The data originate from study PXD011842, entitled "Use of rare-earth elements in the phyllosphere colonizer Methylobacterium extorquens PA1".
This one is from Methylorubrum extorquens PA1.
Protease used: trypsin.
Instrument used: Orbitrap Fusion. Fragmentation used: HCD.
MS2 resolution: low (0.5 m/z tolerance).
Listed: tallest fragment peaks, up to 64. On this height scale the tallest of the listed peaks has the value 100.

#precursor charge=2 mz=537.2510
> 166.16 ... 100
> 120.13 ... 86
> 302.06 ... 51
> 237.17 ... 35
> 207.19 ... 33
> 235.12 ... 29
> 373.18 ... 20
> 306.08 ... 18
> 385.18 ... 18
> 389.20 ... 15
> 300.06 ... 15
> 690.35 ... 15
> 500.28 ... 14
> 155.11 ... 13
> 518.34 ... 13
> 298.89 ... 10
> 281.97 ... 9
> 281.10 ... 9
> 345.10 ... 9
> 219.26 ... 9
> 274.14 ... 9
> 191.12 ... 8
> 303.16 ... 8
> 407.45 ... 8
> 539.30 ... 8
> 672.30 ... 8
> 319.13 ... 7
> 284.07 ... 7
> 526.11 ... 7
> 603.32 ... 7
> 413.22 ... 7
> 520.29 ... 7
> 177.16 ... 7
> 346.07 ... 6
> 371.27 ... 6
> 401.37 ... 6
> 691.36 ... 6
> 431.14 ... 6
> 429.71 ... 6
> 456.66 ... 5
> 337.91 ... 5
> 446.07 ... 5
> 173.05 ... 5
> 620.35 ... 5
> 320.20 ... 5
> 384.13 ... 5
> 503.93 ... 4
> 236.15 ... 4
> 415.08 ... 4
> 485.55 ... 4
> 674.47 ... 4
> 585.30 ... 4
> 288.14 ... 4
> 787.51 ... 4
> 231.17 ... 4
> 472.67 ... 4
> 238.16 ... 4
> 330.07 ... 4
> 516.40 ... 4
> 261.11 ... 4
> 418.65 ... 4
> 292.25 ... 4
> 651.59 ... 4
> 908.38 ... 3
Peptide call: SFATEPGFAF - very strong
Theoretical neutral mass: 1072.4866 Da | Precursor error: +0.8 ppm | Intensity explained: 49% | Backbone bonds with an ion: 5 of 9
Ion assignments: 166.16 y1+, 120.13 imm. F, 237.17 y2+, 207.19 a2+, 235.12 b2+, 306.08 b3+, 389.20 b4-H2O+, 690.35 b7+, 518.34 b5-H2O+, 672.30 b7-H2O+, 520.29 y5-H2O+, 691.36 b7+ M+1, 384.13 y3+, 288.14 b3-H2O+, 908.38 b9+